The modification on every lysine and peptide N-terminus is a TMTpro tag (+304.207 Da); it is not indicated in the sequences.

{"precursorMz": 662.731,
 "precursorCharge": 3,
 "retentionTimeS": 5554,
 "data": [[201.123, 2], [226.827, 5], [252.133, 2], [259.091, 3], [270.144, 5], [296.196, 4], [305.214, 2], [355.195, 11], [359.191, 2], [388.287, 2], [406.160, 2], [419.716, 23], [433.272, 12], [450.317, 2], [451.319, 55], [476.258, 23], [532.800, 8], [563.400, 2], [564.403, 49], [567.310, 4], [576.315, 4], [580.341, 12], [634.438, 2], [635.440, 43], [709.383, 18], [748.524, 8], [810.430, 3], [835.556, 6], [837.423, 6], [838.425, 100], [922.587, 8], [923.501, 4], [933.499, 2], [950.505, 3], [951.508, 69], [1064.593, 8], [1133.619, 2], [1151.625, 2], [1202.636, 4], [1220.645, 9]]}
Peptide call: QFEELISSLALK
Confidence in the match: very strong
Competing matches: none close
Formula: C79[13C]14H154N16[15N]4O26
Theoretical neutral mass: 1985.1694 Da
From protein: Lysine--tRNA ligase (lysS, Q6MKP9)
Location: 295-306
Species: Bdellovibrio bacteriovorus
Stretches of unproven order: none
Interpreted peaks: 201.123 (internal-IS); 259.091 (internal-EE); 305.214 (tag ion); 359.191 (internal-SSLA); 406.160 (internal-FEE); 433.272 (b_1); 451.319 (y_1); 564.403 (y_2); 580.341 (b_2); 635.440 (y_3); 709.383 (b_3); 748.524 (y_4); 810.430 (a_4); 835.556 (y_5); 838.425 (b_4); 922.587 (y_6); 933.499 (b_5-H2O); 951.508 (b_5); 1064.593 (b_6); 1133.619 (b_7-H2O); 1151.625 (b_7); 1220.645 (b_8-H2O)

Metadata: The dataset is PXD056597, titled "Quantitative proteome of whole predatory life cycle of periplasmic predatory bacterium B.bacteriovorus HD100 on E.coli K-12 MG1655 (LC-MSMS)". Organism: Bdellovibrio bacteriovorus HD100. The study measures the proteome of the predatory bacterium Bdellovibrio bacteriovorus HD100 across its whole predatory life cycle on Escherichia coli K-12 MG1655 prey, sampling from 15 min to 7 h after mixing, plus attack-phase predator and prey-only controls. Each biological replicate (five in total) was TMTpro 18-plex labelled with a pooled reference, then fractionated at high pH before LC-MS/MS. The sample: strain: HD100 and K-12 MG1655; material: cell pellet; genotype: wild type; medium: Ca/HEPES buffer. Protease for the digest: trypsin. The peptides were measured on Orbitrap Fusion Lumos.